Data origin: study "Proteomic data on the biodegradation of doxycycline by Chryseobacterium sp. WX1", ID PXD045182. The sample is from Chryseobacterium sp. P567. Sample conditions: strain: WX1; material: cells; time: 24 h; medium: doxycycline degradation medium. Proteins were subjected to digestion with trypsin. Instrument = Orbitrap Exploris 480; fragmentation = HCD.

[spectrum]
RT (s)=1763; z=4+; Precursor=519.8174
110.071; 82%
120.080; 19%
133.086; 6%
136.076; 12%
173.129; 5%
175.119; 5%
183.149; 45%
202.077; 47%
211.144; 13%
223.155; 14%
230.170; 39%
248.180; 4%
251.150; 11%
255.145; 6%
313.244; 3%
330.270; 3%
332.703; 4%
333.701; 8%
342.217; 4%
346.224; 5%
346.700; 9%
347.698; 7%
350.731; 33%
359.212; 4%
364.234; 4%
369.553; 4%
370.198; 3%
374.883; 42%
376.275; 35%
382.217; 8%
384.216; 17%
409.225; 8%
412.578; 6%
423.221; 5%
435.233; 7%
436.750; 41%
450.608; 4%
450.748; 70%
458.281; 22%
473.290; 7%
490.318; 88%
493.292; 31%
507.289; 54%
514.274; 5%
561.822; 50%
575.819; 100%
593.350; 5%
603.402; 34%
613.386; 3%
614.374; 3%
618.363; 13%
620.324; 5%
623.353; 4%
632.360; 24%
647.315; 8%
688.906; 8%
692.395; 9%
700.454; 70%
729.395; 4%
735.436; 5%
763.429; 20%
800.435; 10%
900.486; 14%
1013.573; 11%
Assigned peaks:
* 110.07 = immonium H
* 183.15 = internal IP-28
* 211.14 = internal IP
* 223.16 = internal HI-28
* 230.17 = whole tag
* 251.15 = internal HI
* 342.22 = y4-17(2+)
* 346.70 = b4(2+)
* 350.73 = y4(2+)
* 359.21 = b1
* 364.23 = internal IHL
* 376.28 = y1
* 382.22 = b5(2+)
* 384.22 = b8(3+)
* 450.75 = b6(2+)
* 458.28 = b2
* 473.29 = y2-17
* 490.32 = y2
* 507.29 = b7(2+)
* 575.82 = b8(2+)
* 603.40 = y3
* 623.35 = b9-18(2+)
* 632.36 = b9(2+)
* 688.91 = b10(2+)
* 692.40 = b4
* 700.45 = y4
* 735.44 = a5
* 763.43 = b5
* 900.49 = b6
* 1013.57 = b7
Matches: {"[+229.1629]-EVPHAHIHLIPLNK[+229.1629]": "confident, 99%"}
Formula: C91[13C]8H160N24[15N]2O22
Monoisotopic mass: 2075.2410 Da
Mass error: -0.2 ppm
Share of listed intensity explained: 69%
Bonds covered: 12 of 13
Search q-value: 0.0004
Neutral mass: 2075.240 Da
Order not shown by the fragments: P3-H4